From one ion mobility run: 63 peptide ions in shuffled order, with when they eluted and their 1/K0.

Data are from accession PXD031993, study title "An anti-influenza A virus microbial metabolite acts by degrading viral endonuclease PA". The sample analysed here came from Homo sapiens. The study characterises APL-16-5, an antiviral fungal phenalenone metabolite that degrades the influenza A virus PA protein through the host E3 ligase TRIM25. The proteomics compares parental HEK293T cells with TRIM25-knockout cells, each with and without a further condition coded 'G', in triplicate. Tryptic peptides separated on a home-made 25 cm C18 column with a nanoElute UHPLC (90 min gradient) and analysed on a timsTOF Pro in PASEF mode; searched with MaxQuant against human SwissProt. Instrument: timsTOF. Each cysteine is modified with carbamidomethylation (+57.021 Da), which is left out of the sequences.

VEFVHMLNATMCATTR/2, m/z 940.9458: 55.8 min, 1/K0 1.153
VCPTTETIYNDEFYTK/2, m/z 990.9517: 45.9 min, 1/K0 1.171
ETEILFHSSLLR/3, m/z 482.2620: 52.3 min, 1/K0 0.815
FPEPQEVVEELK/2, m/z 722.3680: 62.7 min, 1/K0 1.032
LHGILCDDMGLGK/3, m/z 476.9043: 42.8 min, 1/K0 0.760
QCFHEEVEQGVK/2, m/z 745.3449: 13.7 min, 1/K0 1.027
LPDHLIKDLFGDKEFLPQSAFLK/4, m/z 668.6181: 78.6 min, 1/K0 0.912
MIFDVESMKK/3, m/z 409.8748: 40.6 min, 1/K0 0.760
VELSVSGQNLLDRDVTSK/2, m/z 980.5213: 45.9 min, 1/K0 1.214
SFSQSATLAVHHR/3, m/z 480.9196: 13.8 min, 1/K0 0.778
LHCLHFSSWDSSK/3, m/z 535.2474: 29.2 min, 1/K0 0.806
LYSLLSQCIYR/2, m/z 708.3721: 58.7 min, 1/K0 1.014
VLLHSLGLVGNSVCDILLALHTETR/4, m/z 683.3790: 86.1 min, 1/K0 0.932
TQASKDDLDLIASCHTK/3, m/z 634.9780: 24.9 min, 1/K0 0.921
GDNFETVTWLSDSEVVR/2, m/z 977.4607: 68.6 min, 1/K0 1.153
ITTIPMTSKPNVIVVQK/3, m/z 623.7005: 44.1 min, 1/K0 0.858
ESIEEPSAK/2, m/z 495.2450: 10.2 min, 1/K0 0.852
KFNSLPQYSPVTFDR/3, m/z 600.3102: 48.0 min, 1/K0 0.844
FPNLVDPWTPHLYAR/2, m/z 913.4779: 70.3 min, 1/K0 1.151
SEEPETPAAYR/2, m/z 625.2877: 16.0 min, 1/K0 0.890
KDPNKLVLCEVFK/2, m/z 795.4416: 42.8 min, 1/K0 1.049
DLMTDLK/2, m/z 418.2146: 38.3 min, 1/K0 0.785
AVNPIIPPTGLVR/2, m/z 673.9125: 57.7 min, 1/K0 0.961
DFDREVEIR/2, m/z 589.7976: 26.2 min, 1/K0 0.936
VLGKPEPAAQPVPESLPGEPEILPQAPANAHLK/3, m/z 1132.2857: 55.2 min, 1/K0 1.133
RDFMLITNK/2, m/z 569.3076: 32.8 min, 1/K0 0.888
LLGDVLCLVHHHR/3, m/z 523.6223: 45.0 min, 1/K0 0.805
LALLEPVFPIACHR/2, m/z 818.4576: 72.1 min, 1/K0 1.124
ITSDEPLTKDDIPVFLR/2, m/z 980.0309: 63.0 min, 1/K0 1.172
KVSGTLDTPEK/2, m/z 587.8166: 8.4 min, 1/K0 0.910
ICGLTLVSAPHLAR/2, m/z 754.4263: 50.1 min, 1/K0 1.098
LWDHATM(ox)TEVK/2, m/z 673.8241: 17.8 min, 1/K0 0.993
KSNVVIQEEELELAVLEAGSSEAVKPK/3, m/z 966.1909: 71.0 min, 1/K0 1.201
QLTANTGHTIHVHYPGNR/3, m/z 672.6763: 17.5 min, 1/K0 0.963
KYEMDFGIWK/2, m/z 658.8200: 55.0 min, 1/K0 0.966
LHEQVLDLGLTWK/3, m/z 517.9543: 61.4 min, 1/K0 0.832
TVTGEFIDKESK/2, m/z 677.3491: 19.6 min, 1/K0 0.997
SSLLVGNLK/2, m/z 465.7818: 37.6 min, 1/K0 0.818
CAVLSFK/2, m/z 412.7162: 32.3 min, 1/K0 0.770
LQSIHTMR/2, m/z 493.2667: 10.4 min, 1/K0 0.882
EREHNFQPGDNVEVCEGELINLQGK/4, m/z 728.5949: 47.4 min, 1/K0 0.968
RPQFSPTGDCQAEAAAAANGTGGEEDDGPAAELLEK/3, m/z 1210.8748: 50.2 min, 1/K0 1.123
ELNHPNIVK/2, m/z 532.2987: 13.3 min, 1/K0 0.877
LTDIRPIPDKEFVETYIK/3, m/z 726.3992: 55.2 min, 1/K0 0.965
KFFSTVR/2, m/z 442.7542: 16.5 min, 1/K0 0.816
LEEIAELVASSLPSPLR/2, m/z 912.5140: 86.1 min, 1/K0 1.117
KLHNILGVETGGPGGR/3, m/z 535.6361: 24.5 min, 1/K0 0.820
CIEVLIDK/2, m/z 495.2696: 39.3 min, 1/K0 0.853
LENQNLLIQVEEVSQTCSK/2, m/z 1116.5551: 65.3 min, 1/K0 1.255
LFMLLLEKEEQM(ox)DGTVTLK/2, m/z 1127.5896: 70.3 min, 1/K0 1.339
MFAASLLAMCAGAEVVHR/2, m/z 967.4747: 70.2 min, 1/K0 1.304
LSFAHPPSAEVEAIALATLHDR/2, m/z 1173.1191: 72.6 min, 1/K0 1.340
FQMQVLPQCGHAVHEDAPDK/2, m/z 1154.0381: 33.1 min, 1/K0 1.254
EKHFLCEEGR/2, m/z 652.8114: 8.7 min, 1/K0 0.946
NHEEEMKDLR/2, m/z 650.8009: 7.7 min, 1/K0 0.975
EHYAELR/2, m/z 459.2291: 9.0 min, 1/K0 0.829
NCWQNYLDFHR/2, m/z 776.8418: 51.0 min, 1/K0 1.034
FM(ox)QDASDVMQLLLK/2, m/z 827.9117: 79.1 min, 1/K0 1.111
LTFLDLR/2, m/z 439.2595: 60.7 min, 1/K0 0.827
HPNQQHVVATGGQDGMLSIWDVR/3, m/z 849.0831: 52.2 min, 1/K0 0.972
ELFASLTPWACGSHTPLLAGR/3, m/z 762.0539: 75.9 min, 1/K0 0.902
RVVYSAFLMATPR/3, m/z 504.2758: 50.8 min, 1/K0 0.833
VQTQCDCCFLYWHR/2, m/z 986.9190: 45.6 min, 1/K0 1.165